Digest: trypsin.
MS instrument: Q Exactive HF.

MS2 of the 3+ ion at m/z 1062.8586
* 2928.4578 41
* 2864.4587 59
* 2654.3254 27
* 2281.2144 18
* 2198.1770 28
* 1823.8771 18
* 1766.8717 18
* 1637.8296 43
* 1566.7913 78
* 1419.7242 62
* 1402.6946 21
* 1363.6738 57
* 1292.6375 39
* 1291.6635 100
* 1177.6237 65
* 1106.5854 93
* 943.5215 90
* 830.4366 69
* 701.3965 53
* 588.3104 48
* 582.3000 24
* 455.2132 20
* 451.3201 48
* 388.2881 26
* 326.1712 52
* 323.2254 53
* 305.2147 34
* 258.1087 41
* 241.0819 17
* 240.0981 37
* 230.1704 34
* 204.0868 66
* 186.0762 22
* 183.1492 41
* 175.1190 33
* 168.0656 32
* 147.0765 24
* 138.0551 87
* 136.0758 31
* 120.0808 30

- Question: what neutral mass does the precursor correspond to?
  3185.554 Da = 3 × (m/z − 1.00728).

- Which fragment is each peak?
  120.0808 [imm F] | 136.0758 [imm Y] | 175.1190 [y(1)] | 240.0981 [b(2)-H2O] | 241.0819 [b(2)-NH3] | 258.1087 [b(2)] | 305.2147 [cleaved tag] | 326.1712 [int. PLD] | 455.2132 [int. PLDE] | 588.3104 [y(6)] | 701.3965 [y(7)] | 830.4366 [y(8)] | 943.5215 [y(9)] | 1106.5854 [y(10)] | 1177.6237 [y(11)] | 1291.6635 [y(12)] | 1402.6946 [b(9)-H2O] | 1419.7242 [y(13)] | 1566.7913 [y(14)] | 1637.8296 [y(15)] | 1766.8717 [y(16)]

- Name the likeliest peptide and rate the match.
  EQPLDEEM[Oxidation]K[TMTpro]EAFQNAYLELGGLGER (prob. 90%); alternatively EQP[Oxidation]LDEEMK[TMTpro]EAFQNAYLELGGLGER (prob. 10%)

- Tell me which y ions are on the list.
  y1, y6, y7, y8, y9, y10, y11, y12, y13, y14, y15 and y16.